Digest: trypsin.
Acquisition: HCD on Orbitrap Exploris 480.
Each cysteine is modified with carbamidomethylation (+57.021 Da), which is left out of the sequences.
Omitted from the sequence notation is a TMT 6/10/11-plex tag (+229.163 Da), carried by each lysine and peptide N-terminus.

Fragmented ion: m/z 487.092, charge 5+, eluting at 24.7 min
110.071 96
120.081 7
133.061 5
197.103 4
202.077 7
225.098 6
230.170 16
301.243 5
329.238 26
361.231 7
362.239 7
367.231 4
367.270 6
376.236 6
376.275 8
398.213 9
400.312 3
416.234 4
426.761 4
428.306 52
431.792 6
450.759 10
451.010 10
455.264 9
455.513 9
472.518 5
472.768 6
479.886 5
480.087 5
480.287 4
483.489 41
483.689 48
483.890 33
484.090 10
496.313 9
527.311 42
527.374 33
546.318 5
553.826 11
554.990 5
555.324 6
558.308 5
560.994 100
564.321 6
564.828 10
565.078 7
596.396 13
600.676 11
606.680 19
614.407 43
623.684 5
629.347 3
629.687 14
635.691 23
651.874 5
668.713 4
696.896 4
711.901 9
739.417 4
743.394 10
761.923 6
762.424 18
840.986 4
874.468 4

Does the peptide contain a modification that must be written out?
Nope.

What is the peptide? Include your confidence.
1. VVVSHTGIFRDEEKK | very high

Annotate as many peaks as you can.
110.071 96 imm. H
120.081 7 imm. F
133.061 5 ?
197.103 4 internal SH-CO
202.077 7 ?
225.098 6 internal SH
230.170 16 intact tag
301.243 5 a1
329.238 26 b1
361.231 7 ?
362.239 7 ?
367.231 4 b5-H2O 2+
367.270 6 y2 2+
376.236 6 b5 2+
376.275 8 y1
398.213 9 ?
400.312 3 a2
416.234 4 ?
426.761 4 b6 2+
428.306 52 b2
431.792 6 y3 2+
450.759 10 ?
451.010 10 ?
455.264 9 ?
455.513 9 ?
472.518 5 ?
472.768 6 ?
479.886 5 ?
480.087 5 ?
480.287 4 ?
483.489 41 parent-H2O 5+
483.689 48 parent-NH3 5+
483.890 33 parent-NH3 5+ M+1
484.090 10 parent-NH3 5+ M+2
496.313 9 y4 2+
527.311 42 y9 3+
527.374 33 b3
546.318 5 ?
553.826 11 y5 2+
554.990 5 ?
555.324 6 ?
558.308 5 ?
560.994 100 y10 3+
564.321 6 ?
564.828 10 ?
565.078 7 ?
596.396 13 b4-H2O
600.676 11 ?
606.680 19 y11 3+
614.407 43 b4
623.684 5 ?
629.347 3 ?
629.687 14 ?
635.691 23 y12 3+
651.874 5 ?
668.713 4 y13 3+
696.896 4 y7-NH3 2+
711.901 9 b11-H2O 2+
739.417 4 ?
743.394 10 ?
761.923 6 ?
762.424 18 ?
840.986 4 y10 2+
874.468 4 ?

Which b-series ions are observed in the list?
b1, b2, b3, b4, b5 and b6.

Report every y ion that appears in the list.
y1, y2, y3, y4, y5, y9, y10, y11, y12 and y13.